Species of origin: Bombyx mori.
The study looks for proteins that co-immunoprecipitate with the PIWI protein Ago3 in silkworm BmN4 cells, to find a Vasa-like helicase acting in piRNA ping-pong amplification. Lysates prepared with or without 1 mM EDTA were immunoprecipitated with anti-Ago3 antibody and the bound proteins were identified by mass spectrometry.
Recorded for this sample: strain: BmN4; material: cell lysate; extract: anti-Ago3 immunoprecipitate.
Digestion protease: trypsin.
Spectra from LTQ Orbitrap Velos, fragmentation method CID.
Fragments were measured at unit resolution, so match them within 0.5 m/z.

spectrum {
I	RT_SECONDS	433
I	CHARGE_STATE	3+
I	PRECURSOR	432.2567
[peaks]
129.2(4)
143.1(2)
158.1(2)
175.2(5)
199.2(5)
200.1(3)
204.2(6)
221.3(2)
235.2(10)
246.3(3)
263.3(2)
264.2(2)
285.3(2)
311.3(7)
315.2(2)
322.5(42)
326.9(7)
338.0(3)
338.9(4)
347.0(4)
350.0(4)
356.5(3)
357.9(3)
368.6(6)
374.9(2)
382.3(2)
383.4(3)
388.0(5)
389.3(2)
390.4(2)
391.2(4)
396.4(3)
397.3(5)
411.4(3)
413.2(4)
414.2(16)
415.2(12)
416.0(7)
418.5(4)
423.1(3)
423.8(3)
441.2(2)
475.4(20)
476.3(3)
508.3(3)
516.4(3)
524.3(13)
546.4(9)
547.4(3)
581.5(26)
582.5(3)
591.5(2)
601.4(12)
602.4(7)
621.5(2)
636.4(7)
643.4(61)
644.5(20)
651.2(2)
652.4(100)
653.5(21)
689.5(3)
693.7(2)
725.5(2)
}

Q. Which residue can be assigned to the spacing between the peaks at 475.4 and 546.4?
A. The observed gap, 71.0, agrees with the residue mass of alanine (A), 71.0.

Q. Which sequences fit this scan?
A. AAAKPAAAPAGAVTK
Probability: 99%

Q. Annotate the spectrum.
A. 143.1 b2, 322.5 y7^2, 475.4 y5, 476.3 y5 13C, 524.3 b13^2, 546.4 y6, 547.4 y6 13C, 581.5 b7, 582.5 b7 13C, 643.4 y7, 644.5 y7 13C, 652.4 b8, 653.5 b8 13C

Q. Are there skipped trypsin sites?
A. Zero.

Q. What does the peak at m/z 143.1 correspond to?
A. m/z 143.1 is assigned as b2, that is, the first 2 residues (AA), charge 1+.

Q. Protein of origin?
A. Large ribosomal subunit protein eL6 (A0A8R2C754), residues 8 to 22.

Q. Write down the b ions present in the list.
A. b2, b7, b8 and b13.